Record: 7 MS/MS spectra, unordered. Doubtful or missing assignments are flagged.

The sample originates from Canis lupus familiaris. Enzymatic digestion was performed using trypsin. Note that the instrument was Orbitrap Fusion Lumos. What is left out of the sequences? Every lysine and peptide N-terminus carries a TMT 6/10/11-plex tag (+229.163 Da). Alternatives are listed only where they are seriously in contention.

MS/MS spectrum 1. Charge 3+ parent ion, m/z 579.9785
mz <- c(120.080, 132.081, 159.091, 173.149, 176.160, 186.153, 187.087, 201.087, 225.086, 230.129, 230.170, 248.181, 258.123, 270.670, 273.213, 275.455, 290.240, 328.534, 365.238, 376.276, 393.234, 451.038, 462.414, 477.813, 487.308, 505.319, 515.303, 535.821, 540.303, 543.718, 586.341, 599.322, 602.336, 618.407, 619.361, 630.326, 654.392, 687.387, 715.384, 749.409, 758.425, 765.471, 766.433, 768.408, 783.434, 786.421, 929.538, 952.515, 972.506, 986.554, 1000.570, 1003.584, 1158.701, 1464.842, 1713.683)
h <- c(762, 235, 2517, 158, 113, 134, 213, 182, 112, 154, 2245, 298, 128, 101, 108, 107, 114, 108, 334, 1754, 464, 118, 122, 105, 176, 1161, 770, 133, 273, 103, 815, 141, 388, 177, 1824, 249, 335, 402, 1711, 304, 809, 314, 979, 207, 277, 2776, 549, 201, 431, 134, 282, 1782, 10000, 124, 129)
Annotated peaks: -
Candidates: no confident match

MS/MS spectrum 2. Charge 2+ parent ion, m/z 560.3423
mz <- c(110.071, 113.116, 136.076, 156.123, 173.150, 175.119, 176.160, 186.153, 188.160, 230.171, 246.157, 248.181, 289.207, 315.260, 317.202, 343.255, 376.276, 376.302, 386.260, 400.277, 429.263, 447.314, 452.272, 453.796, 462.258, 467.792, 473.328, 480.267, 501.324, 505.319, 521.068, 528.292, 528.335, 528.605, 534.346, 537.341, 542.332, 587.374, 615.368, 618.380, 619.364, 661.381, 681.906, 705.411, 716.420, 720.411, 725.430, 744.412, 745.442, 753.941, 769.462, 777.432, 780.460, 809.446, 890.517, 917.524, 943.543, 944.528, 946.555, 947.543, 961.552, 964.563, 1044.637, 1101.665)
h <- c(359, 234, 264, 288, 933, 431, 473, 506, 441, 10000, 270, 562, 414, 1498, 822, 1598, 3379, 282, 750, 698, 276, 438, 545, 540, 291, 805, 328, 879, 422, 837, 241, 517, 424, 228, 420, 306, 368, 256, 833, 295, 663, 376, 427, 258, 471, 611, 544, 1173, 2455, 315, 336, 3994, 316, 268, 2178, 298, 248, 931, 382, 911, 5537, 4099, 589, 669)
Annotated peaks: whole tag (230.171), y6 (777.432), y1 (376.276), b1 (343.255), a1 (315.260), b6 (744.412), y2 (505.319), b5 (615.368), b2 (400.277), y5 (720.411), a6 (716.420), b4 (528.335), a5 (587.374)
Candidates:
* LGAGSEK (0.40)
* another sequence or form (0.60)

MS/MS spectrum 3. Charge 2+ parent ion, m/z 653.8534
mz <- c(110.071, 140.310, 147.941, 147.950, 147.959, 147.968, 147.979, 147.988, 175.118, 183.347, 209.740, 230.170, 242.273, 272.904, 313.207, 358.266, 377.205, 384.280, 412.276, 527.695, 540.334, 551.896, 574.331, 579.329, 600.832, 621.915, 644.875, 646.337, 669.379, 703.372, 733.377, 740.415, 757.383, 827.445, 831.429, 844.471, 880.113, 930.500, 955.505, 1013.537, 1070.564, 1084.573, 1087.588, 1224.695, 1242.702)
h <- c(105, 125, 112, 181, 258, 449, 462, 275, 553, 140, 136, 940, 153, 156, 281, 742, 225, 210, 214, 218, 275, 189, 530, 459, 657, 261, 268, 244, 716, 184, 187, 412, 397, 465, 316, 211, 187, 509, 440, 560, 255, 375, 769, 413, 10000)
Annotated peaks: whole tag (230.170), b4-64 (669.379), y1 (175.118), y5 (574.331), y8 (930.500), b6-64 (827.445), b7-64 (955.505), b5-64 (740.415), y7 (831.429), b3-64 (540.334), b1 (377.205), b2-64 (412.276), b4 (733.377), y6 (703.372)
Candidates:
* M(ox)VQEASQLR (0.85)
* another sequence or form (0.15)

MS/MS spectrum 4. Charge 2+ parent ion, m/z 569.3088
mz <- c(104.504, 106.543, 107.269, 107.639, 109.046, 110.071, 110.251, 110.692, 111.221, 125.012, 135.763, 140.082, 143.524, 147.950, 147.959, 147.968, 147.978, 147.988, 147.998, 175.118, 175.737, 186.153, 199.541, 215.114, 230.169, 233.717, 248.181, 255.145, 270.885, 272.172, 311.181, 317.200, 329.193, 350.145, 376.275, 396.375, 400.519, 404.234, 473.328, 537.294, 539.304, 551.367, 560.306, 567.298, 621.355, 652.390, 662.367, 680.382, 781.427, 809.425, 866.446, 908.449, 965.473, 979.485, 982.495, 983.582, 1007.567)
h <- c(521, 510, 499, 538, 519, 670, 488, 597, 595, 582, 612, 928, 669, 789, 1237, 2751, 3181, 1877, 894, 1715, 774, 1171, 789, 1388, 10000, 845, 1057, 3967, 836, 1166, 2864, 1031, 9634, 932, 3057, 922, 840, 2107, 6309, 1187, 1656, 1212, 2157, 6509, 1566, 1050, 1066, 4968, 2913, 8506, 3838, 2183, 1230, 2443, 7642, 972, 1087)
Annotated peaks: whole tag (230.169), y3 (329.193), b5 (809.425), b3 (567.298), b4 (680.382), y2-17 (255.145), b6 (866.446), a5 (781.427), y3-18 (311.181), parent-18^2 (560.306), b2 (404.234), y1 (175.118), a3 (539.304), y2 (272.172), b4-18 (662.367), a4 (652.390), b1 (317.200)
Candidates:
* SSYLEGPR (0.95)

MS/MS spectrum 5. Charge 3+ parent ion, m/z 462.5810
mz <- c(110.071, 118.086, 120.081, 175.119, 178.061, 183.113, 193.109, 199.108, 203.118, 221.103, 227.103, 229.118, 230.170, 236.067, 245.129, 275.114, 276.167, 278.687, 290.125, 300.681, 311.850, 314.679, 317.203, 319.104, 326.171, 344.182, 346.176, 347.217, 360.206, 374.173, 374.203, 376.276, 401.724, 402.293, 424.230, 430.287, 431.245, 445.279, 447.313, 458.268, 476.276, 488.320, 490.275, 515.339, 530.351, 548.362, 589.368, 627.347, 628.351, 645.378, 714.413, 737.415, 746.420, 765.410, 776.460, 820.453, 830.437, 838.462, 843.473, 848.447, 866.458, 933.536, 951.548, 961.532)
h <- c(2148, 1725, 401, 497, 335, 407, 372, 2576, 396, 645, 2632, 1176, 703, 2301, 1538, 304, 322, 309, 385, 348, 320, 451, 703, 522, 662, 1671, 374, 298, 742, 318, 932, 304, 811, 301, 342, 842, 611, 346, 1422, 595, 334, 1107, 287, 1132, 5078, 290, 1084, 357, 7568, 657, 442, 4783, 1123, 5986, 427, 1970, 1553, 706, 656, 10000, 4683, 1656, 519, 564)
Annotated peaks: -
Candidates: unidentified

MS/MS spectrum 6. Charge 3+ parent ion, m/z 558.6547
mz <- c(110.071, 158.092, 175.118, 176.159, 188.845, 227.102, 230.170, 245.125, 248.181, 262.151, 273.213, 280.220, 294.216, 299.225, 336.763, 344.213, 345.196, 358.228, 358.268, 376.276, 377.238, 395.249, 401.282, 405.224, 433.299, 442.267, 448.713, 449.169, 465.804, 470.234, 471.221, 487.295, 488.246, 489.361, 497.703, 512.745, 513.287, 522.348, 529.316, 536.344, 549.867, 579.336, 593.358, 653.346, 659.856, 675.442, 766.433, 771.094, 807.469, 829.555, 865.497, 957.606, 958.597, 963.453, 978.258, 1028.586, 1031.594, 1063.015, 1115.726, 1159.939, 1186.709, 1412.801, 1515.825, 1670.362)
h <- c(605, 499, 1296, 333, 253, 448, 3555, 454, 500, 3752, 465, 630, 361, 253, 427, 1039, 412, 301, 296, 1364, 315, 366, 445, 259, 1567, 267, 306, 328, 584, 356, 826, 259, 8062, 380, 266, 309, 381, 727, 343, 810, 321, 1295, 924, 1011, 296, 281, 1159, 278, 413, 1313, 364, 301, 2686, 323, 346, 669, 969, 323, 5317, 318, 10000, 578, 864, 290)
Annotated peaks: b6 (1186.709), y4 (488.246), y2 (262.151), whole tag (230.170), b4 (958.597), b3 (829.555), y1 (175.118), y4-17 (471.221), b5^2 (536.344), b8 (1412.801), y1-17 (158.092), y2-17 (245.125), internal PE (227.102), b1^2 (294.216), y4-18 (470.234)
Candidates:
* KLEELDPESR (0.95)

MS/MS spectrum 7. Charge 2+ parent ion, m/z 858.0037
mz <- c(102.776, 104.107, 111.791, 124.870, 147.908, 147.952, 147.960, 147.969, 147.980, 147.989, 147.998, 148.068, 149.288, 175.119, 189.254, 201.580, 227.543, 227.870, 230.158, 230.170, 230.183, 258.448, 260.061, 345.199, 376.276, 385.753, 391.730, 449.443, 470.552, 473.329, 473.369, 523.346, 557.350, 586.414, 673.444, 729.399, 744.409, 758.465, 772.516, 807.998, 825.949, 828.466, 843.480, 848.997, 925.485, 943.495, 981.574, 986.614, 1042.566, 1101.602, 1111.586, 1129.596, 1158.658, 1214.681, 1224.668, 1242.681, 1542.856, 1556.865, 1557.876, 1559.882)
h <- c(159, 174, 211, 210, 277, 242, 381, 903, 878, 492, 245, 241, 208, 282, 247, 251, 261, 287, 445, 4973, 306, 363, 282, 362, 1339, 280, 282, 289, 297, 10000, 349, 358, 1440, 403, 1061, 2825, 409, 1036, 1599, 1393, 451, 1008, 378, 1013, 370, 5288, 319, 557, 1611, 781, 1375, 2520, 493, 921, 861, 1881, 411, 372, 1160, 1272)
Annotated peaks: -
Candidates: not identified